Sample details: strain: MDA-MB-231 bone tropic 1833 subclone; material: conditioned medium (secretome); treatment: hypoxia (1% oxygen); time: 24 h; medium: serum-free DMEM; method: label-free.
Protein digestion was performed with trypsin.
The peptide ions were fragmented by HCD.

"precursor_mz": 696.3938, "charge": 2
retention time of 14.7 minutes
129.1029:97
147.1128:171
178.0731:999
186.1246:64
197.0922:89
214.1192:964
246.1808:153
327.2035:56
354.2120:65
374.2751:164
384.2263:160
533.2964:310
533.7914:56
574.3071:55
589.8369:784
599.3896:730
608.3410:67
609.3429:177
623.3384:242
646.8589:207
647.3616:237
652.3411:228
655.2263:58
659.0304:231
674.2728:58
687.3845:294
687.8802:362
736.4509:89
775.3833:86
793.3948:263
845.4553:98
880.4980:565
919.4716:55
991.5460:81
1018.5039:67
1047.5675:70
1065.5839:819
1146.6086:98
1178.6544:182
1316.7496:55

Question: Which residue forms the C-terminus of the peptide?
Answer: Lysine, i.e. K.

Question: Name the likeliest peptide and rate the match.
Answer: VNIGQGSHPQKVK
Probability: 99%
Other possibilities: none in contention

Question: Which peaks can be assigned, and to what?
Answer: 147.11 [y1] | 246.18 [y2] | 374.28 [y3] | 599.39 [y5] | 736.45 [y6] | 880.50 [y8] | 1065.58 [y10] | 533.30 [y10²⁺] | 1178.65 [y11] | 589.84 [y11²⁺] | 646.86 [y12²⁺] | 214.12 [b2] | 327.20 [b3] | 384.23 [b4] | 793.39 [b8] | 1018.50 [b10] | 1146.61 [b11] | 623.34 [b12²⁺] | 129.10 [y1-H2O] | 991.55 [y9-NH3] | 1047.57 [y10-H2O] | 197.09 [b2-NH3] | 775.38 [b8-H2O] | 186.12 [a2] | 687.38 [prec-H2O²⁺] | 687.88 [prec-NH3²⁺] | 354.21 [internal-PQK] | 647.36 [y12²⁺ isotope]

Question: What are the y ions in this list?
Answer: y1, y2, y3, y5, y6, y8, y10, y11 and y12.

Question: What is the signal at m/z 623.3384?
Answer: m/z 623.3384 is labelled b12²⁺, which refers to the first 12 residues (VNIGQGSHPQKV), charge 2+.

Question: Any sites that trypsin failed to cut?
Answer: It contains 1, located after K11.